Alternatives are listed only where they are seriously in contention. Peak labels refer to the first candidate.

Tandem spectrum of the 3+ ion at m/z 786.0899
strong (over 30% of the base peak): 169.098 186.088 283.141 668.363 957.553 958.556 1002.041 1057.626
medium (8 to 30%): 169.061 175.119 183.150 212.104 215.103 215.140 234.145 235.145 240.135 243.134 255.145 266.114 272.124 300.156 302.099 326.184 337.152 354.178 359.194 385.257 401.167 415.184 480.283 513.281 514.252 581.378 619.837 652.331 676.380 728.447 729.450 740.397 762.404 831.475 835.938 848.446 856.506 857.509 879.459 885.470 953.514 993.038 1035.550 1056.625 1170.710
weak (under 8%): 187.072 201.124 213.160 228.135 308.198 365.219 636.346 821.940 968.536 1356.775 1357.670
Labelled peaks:
234.145  y2
480.283  y4
652.331  y6
879.459  y8
1035.550  y10
848.446  y17++
953.514  y19++
1002.041  y20++
186.088  b2
283.141  b3
354.178  b4
762.404  y15-H2O++
993.038  y20-H2O++
169.061  b2-NH3
266.114  b3-NH3
337.152  b4-NH3
255.145  a3
326.184  a4
308.198  int. PPI
365.219  int. PPIG
Best match: ANPAPPIGPALGQHGVNIGDFVSK - 90%
Chemical formula: C106H166N30O31
Error: +6.1 ppm
Intensity explained: 36%
Bonds covered: 10 of 23
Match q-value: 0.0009
Observed mass: 2355.248 Da
Stretches of unproven order: A1-N2, P6-I7, G8-H14, G15-V16, N17-I18, G19-D20, F21-V22, S23-K24

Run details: Conditions of this sample: material: groundwater filter biomass (0.2 µm); setting: karstic carbonate rock aquifer groundwater; extract: phenol-chloroform protein extract, in-gel tryptic digest. Enzyme: trypsin. The spectra come from Q Exactive HF, and fragmentation was by HCD.